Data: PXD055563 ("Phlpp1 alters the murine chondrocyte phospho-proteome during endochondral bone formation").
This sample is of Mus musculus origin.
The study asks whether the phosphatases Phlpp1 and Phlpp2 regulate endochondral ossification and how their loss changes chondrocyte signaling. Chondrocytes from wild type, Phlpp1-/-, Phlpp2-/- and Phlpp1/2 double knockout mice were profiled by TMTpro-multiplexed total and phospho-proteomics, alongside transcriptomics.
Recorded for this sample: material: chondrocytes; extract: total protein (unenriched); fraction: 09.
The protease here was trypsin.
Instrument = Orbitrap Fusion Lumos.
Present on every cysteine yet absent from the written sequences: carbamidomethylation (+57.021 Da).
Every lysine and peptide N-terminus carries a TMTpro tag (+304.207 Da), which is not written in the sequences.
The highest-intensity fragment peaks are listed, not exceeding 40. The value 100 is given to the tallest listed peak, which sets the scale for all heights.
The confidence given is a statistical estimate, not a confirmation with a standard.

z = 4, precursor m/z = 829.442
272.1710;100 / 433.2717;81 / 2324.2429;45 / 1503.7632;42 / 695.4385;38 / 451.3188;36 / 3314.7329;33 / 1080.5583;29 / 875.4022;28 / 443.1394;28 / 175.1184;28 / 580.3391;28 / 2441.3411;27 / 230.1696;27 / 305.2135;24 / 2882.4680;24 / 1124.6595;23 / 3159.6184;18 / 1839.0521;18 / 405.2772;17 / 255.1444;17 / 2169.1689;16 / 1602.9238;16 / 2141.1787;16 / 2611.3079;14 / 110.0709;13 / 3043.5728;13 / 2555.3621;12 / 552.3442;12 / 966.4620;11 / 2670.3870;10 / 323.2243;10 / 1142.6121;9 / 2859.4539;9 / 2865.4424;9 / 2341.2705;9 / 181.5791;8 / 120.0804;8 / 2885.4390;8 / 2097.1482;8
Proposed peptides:
1. QPDDDVPMEQPRPPQRPITSLLVEPR [0.90]
PTMs: only the fixed ones
Formula: C138[13C]7H237N39[15N]2O45S
Explained intensity: 58%
Bond coverage: 9 of 25
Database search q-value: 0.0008
Species: Mus musculus
Neutral mass: 3313.739 Da
Residues whose order the peaks leave open: P2-D3, P7-R12, P13-R16, P17-E24
Fragment matches: 175.1184 y1; 272.1710 y2; 1124.6595 y10; 1602.9238 y14; 2341.2705 y20; 2555.3621 y22; 2670.3870 y23; 2882.4680 y25; 433.2717 b1; 875.4022 b5; 3043.5728 b24; 255.1444 y2-NH3; 1839.0521 y16-NH3; 2324.2429 y20-NH3; 2865.4424 y25-NH3; 405.2772 a1; 3314.7329 precursor; 443.1394 internal PDDD; 305.2135 whole tag